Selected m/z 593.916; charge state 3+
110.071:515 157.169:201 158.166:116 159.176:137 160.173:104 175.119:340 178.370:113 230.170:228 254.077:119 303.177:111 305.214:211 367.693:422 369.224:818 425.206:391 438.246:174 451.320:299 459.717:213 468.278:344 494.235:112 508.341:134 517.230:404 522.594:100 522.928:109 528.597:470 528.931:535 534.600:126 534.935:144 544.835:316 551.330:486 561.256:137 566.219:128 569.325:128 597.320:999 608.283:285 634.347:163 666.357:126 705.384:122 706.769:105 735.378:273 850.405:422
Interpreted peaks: 175.119 = y1; 369.224 = y3; 468.278 = b1; 597.320 = b2; 367.693 = b3^2; 425.206 = b4^2; 566.219 = b6^2; 438.246 = y4-H3PO4; 551.330 = y5-H3PO4; 666.357 = y6-H3PO4; 459.717 = b5-H3PO4^2; 517.230 = b6-H3PO4^2; 569.325 = a2; 561.256 = precursor-H3PO4^3; 110.071 = H immonium; 305.214 = tag ion
ID: [+304.2071]-YEHDS[+79.9663]DLS[+79.9663]PPR
Conf.: confident, 99%
Modifications: a TMTpro tag on the N-terminus, phosphorylation on S5 and phosphorylation on S8
Share of listed intensity explained: 55%
Backbone bonds with an ion: 7 of 10
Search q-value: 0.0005
From protein: BUD13 homolog (Bud13, Q8R149)
Taxon: Mus musculus
Order taken from the database: S5-D6, L7-S8

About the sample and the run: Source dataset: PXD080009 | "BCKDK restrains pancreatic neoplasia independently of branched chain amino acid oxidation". The sample comes from Mus musculus. Sample conditions: material: pancreas tissue; extract: phosphopeptide enrichment (Fe-NTA). The sample was digested using trypsin. Fragmentation by HCD; spectra measured on Orbitrap Fusion Lumos.